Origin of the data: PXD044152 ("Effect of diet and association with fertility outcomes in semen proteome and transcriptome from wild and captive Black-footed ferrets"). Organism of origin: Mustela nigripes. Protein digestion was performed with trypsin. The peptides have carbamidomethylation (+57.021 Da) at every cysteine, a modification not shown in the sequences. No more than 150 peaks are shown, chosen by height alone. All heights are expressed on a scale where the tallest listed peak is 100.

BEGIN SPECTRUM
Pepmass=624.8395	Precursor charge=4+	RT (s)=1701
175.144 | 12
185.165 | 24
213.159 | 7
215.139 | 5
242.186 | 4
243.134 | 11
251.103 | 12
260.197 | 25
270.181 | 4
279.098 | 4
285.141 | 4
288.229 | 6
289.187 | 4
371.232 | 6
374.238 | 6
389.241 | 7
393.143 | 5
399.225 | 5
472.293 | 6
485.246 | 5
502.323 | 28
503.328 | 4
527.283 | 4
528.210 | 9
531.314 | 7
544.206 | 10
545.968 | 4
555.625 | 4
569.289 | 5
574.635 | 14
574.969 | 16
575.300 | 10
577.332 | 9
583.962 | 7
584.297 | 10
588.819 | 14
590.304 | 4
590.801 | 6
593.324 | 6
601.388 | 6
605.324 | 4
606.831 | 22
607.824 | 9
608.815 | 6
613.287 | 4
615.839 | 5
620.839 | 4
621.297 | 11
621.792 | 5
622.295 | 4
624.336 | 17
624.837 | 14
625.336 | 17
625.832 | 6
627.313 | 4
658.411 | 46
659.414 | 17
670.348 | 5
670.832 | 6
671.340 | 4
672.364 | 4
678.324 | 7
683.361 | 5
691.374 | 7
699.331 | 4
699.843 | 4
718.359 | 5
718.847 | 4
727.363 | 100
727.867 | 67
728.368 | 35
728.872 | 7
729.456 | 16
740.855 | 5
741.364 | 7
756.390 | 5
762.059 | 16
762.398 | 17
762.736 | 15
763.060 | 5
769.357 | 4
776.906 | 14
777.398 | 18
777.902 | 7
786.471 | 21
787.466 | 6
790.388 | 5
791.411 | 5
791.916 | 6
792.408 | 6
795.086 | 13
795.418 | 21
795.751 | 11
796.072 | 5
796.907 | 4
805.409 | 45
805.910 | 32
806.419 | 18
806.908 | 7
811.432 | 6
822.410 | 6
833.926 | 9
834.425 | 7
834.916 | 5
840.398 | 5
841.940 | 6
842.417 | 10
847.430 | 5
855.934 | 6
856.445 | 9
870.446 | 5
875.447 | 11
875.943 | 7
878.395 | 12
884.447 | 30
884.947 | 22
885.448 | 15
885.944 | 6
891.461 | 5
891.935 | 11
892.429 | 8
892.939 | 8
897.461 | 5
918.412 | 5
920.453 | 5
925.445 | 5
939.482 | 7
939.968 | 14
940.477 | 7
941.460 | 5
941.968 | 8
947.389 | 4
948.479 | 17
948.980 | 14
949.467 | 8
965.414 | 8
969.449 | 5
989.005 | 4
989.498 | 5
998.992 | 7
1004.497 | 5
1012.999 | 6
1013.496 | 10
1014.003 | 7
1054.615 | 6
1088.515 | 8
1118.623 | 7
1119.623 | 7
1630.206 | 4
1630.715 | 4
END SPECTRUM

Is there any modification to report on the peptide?
None.

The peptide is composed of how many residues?
Peptide length = 23 residues.

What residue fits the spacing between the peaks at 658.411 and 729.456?
The spacing of 71.045 matches alanine (A), whose residue mass is 71.037.

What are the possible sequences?
IVSRPEELREEDVGTGAGVLEIK
Match probability: 99%

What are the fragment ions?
[(185.165, "a2"), (213.159, "b2"), (215.139, "int EL-CO"), (242.186, "y2-H2O"), (243.134, "int EL"), (260.197, "y2"), (270.181, "int GVL"), (371.232, "y3-H2O"), (389.241, "y3"), (399.225, "int GVLE"), (485.246, "b12(3+)"), (502.323, "y4"), (503.328, "y4 M+1"), (601.388, "y5"), (605.324, "b10(2+)"), (624.837, "precursor(4+)"), (658.411, "y6"), (659.414, "y6 M+1"), (718.359, "b12-H2O(2+)"), (718.847, "b12-NH3(2+)"), (727.363, "b12(2+)"), (727.867, "b12(2+) M+1"), (728.368, "b12(2+) M+2"), (728.872, "b12(2+) M+3"), (729.456, "y7"), (762.059, "y21(3+)"), (762.398, "y21(3+) M+1"), (762.736, "y21(3+) M+2"), (776.906, "b13(2+)"), (786.471, "y8"), (795.086, "y22(3+)"), (795.418, "y22(3+) M+1"), (795.751, "y22(3+) M+2"), (796.907, "b14-NH3(2+)"), (805.409, "b14(2+)"), (805.910, "b14(2+) M+1"), (811.432, "b7"), (847.430, "b15-NH3(2+)"), (855.934, "b15(2+)"), (875.447, "b16-H2O(2+)"), (875.943, "b16-H2O(2+) M+1"), (884.447, "b16(2+)"), (884.947, "b16(2+) M+1"), (885.448, "b16(2+) M+2"), (885.944, "b16(2+) M+3"), (939.482, "b18-H2O(2+)"), (939.968, "b18-NH3(2+)"), (940.477, "b18-NH3(2+) M+1"), (948.479, "b18(2+)"), (948.980, "b18(2+) M+1"), (989.005, "b19-H2O(2+)")]